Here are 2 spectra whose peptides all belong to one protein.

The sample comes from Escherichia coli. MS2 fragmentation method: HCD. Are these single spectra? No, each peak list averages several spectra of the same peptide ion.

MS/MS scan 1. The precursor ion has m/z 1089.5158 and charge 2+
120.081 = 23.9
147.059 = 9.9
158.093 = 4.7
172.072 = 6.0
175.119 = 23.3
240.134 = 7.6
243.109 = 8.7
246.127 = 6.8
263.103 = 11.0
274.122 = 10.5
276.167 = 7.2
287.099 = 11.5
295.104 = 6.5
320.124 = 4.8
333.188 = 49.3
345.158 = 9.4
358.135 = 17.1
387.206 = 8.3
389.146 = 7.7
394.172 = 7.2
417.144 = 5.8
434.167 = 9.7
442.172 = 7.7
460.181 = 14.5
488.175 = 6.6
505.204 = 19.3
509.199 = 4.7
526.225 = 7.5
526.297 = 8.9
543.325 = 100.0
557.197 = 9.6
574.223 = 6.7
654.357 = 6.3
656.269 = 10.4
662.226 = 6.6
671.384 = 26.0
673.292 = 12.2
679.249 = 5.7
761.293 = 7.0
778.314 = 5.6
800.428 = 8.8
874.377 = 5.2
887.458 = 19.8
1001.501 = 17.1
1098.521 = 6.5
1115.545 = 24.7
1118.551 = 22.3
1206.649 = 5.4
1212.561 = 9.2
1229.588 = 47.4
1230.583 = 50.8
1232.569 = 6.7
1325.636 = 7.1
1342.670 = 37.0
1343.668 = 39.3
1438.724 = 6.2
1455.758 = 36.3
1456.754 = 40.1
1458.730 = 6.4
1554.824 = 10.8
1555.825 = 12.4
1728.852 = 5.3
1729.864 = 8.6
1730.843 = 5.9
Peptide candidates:
  FDGNAC[+15.9949]VLLNNNSEQPIGTR (0.99)
Fragment matches:
| m/z | ion |
|---|---|
| 175.12 | y_1 |
| 276.17 | y_2 |
| 333.19 | y_3 |
| 543.33 | y_5 |
| 671.38 | y_6 |
| 800.43 | y_7 |
| 887.46 | y_8 |
| 1001.50 | y_9 |
| 1115.55 | y_10 |
| 1229.59 | y_11 |
| 1342.67 | y_12 |
| 1455.76 | y_13 |
| 1554.82 | y_14 |
| 263.10 | b_2 |
| 320.12 | b_3 |
| 434.17 | b_4 |
| 505.20 | b_5 |
| 158.09 | y_1-NH3 |
| 526.30 | y_5-NH3 |
| 654.36 | y_6-NH3 |
| 1098.52 | y_10-NH3 |
| 1212.56 | y_11-NH3 |
| 1325.64 | y_12-NH3 |
| 1438.72 | y_13-NH3 |
| 417.14 | b_4-NH3 |
| 488.18 | b_5-NH3 |
| 172.07 | int GN |
| 243.11 | int GNA |
| 287.10 | int DGN |
| 358.14 | int DGNA |
| 120.08 | F immonium |
| 1230.58 | y_11 13C |
| 1343.67 | y_12 13C |
| 1456.75 | y_13 13C |
| 1555.83 | y_14 13C |

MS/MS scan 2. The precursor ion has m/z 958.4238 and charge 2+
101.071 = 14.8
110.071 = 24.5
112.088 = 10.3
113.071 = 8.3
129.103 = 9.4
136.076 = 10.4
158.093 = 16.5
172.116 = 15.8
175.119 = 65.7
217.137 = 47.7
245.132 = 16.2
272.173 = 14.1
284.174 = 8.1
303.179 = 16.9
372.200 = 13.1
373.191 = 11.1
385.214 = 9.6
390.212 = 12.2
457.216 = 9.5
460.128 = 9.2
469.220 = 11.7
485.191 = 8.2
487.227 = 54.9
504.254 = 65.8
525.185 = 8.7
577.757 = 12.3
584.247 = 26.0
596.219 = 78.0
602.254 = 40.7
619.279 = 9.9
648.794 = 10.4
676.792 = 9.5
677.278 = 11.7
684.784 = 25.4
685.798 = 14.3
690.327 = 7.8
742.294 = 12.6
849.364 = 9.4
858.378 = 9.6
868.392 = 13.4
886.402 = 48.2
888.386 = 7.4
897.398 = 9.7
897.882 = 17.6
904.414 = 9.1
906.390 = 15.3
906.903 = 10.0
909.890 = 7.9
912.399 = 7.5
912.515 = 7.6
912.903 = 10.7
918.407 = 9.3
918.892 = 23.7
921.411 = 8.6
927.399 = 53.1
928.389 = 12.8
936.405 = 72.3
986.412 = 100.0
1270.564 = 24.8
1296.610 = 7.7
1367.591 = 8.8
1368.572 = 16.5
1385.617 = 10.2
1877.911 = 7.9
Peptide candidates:
  MIQEQTMLNVADNSGAR, carrying a potassium ion in place of a proton (+37.956 Da) at an undetermined site (0.99)
Fragment matches:
| m/z | ion |
|---|---|
| 175.12 | y_1 |
| 303.18 | y_3 |
| 390.21 | y_4 |
| 504.25 | y_5 |
| 619.28 | y_6 |
| 690.33 | y_7 |
| 245.13 | b_2 |
| 373.19 | b_3 |
| 158.09 | y_1-NH3 |
| 372.20 | y_4-H2O |
| 487.23 | y_5-NH3 |
| 602.25 | y_6-NH3 |
| 886.40 | y_9-NH3 |
| 217.14 | a_2 |
| 101.07 | Q immonium |
| 112.09 | R-NH3 immonium |

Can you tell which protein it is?
Large ribosomal subunit protein uL14 (rplN, P0ADY3).

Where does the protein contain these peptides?
MIQEQTMLNVADNSGAR (1-17), FDGNACVLLNNNSEQPIGTR (79-98).

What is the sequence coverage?
Covered: 37 of 123 residues = 30%.